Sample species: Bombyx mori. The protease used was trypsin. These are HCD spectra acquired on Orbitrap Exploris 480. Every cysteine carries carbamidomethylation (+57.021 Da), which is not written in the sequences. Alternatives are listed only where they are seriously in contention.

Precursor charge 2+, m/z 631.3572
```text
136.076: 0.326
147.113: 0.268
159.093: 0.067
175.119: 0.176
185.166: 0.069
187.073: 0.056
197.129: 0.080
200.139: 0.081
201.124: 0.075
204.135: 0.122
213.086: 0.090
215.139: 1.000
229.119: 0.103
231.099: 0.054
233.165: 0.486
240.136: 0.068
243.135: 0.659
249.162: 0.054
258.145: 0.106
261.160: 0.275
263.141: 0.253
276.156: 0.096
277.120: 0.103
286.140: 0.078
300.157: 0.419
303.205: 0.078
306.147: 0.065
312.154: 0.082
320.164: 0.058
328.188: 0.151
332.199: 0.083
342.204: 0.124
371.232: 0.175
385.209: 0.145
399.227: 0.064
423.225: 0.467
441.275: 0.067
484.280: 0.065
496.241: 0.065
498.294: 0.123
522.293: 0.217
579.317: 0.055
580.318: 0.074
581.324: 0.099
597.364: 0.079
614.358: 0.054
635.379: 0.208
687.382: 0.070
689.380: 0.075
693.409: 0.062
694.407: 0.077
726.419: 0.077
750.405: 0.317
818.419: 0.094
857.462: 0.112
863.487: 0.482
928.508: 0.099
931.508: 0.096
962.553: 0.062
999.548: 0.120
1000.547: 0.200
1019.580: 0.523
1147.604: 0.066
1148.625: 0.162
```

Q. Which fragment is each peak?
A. y1 (147.11); EG internal (187.07); ID-CO internal (201.12); a2 (215.14); ID internal (229.12); b2 (243.14); y2-H2O (258.15); y2 (276.16); FE internal (277.12); EGV internal (286.14); b3 (300.16); VID internal (328.19); IDL internal (342.20); a4 (371.23); GVID internal (385.21); b4 (399.23); y3 (423.23); VIDL internal (441.28); y4 (522.29); y5 (635.38); y6 (750.41); y7 (863.49); y8 (962.55); y9 (1019.58); y10 (1148.63)

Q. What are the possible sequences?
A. LEGVIDLVFEK
Confidence: 0.99
Other contenders: none

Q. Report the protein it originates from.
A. Eukaryotic translation initiation factor 4 gamma 3-like (A0A8R2M8Z1), residues 1091 to 1101 (other genes whose proteins hold it: 1).

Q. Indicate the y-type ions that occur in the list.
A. y1, y2, y3, y4, y5, y6, y7, y8, y9 and y10.